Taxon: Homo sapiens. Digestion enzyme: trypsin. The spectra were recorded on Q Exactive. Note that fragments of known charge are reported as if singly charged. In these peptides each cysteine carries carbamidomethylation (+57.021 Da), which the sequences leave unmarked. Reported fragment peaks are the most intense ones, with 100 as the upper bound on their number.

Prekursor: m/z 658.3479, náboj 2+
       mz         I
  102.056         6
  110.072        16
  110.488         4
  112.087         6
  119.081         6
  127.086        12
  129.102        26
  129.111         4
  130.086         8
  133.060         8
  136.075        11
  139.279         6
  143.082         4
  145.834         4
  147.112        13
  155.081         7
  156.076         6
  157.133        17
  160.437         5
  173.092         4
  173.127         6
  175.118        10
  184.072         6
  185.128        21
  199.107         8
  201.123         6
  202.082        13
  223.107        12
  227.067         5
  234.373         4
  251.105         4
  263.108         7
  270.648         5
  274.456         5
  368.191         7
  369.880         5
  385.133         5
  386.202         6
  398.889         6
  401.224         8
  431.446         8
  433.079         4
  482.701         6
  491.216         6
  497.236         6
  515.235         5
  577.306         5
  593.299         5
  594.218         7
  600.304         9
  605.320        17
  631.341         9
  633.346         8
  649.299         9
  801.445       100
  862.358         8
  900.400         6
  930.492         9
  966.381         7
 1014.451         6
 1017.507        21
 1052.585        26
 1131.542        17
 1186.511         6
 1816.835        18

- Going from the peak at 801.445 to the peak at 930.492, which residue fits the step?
  The interval measures 129.047 and matches glutamate (E), residue mass 129.043.

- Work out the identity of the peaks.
  m/z 102.06: imm. E
m/z 129.10: y1-H2O
m/z 130.09: y1-NH3
m/z 147.11: y1
m/z 155.08: int TA-H2O
m/z 157.13: a2
m/z 173.09: int TA
m/z 184.07: int NS-H2O
m/z 185.13: b2
m/z 201.12: y2-NH3
m/z 202.08: int NS
m/z 368.19: b4-H2O
m/z 386.20: b4
m/z 401.22: y8++
m/z 497.24: b5-H2O
m/z 593.30: y12-NH3++
m/z 605.32: y6
m/z 801.45: y8
m/z 930.49: y9
m/z 1017.51: y10
m/z 1131.54: y11

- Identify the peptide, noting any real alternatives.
  LANSEPVGTQTAK, firm, 99%